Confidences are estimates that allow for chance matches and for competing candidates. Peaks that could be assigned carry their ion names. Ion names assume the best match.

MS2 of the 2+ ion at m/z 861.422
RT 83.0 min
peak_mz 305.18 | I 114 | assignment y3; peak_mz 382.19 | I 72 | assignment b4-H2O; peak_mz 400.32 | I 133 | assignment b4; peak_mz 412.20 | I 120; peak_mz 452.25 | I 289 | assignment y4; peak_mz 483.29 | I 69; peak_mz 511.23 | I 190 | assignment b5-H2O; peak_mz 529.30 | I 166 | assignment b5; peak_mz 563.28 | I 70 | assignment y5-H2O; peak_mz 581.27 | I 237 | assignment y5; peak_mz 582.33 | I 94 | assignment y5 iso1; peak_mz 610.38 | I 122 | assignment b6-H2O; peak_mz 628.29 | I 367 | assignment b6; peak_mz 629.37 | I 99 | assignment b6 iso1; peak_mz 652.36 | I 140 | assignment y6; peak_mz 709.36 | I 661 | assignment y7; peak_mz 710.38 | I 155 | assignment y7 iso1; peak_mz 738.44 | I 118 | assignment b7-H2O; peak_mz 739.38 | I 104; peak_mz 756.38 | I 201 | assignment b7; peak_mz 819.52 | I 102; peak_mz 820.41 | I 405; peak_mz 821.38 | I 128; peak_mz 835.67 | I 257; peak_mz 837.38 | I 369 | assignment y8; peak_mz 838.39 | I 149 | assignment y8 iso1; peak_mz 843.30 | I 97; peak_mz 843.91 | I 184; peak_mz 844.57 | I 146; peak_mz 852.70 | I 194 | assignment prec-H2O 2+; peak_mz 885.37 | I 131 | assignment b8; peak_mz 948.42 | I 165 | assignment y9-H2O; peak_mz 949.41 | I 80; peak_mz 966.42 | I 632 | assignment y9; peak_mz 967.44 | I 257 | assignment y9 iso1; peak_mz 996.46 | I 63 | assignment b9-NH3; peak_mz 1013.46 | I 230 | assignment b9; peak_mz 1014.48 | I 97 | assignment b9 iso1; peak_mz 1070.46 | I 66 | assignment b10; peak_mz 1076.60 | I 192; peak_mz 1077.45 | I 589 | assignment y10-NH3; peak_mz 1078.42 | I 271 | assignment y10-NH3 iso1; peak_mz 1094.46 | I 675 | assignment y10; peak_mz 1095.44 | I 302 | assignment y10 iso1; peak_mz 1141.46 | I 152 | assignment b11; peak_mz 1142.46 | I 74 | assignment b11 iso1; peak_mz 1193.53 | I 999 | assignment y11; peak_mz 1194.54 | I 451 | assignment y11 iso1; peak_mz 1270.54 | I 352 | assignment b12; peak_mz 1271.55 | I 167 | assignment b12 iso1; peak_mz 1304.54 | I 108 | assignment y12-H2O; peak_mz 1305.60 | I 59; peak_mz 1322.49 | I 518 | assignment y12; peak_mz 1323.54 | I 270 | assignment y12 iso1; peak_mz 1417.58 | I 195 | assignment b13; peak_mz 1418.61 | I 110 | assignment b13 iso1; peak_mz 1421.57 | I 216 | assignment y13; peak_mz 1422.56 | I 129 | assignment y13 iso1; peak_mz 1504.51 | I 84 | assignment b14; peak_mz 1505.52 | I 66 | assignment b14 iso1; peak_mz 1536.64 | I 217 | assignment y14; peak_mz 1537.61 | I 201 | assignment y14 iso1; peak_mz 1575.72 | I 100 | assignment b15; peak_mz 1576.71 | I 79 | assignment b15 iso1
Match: GKDVEVQEQGAEFSAK
Confidence: 99%
Competing matches: n/a
Mods: none; Elemental formula: C73H116N20O28; Theoretical neutral mass: 1720.8268 Da; Intensity explained: 86%; Backbone bonds with an ion: 14 of 15; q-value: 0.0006; Protein match: Aquaporin PIP2-7 (PIP2-2, W0M6C5); Observed mass: 1720.829 Da

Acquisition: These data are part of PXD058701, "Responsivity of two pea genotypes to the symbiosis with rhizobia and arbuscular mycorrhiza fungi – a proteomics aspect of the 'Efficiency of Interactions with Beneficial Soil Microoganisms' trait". The biological material was derived from Lathyrus oleraceus. Recorded for this sample: strain: k-3358 (low responsive); material: root; treatment: Rhizobium leguminosarum bv. viciae RCAM 1026 + arbuscular mycorrhizal fungi; time: 4 weeks growth; medium: non-sterile soil. Protease: trypsin. Which instrument and fragmentation? LTQ Orbitrap and CID. The fragment scans are low resolution (about ±0.5 m/z).